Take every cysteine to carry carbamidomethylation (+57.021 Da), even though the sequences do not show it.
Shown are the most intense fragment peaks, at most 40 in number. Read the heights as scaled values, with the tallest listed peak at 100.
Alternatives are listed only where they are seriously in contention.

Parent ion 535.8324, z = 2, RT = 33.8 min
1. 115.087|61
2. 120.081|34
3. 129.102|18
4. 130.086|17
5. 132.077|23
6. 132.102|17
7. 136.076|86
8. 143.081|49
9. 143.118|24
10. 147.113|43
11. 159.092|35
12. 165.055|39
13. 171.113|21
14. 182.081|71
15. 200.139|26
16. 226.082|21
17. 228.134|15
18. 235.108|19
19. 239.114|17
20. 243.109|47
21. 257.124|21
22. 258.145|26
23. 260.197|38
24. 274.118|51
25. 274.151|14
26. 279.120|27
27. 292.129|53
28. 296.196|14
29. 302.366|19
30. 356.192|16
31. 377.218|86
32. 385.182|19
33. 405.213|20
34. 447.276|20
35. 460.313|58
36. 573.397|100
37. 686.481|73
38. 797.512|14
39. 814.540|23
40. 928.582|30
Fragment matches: 147.113 is y(1), 260.197 is y(2), 460.313 is y(4), 573.397 is y(5), 686.481 is y(6), 814.540 is y(7), 928.582 is y(8), 143.081 is b(2), 257.124 is b(3), 385.182 is b(4), 129.102 is y(1)-H2O, 130.086 is y(1)-NH3, 797.512 is y(7)-NH3, 239.114 is b(3)-H2O, 115.087 is a(2), 243.109 is internal NQ, 356.192 is internal NQI
Proposed peptide: AANQIISILK
Certainty: secure
Alternative assignments: -
Monoisotopic mass: 1069.6495 Da | Matched intensity: 46% | Precursor neutral mass: 1069.650 Da | Residues the ladder does not order: S7-I8

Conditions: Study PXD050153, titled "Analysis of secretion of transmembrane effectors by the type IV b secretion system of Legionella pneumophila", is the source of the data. Material from Legionella pneumophila was analysed. Proteins were subjected to digestion with trypsin. Instrument: Q Exactive; fragmentation: HCD.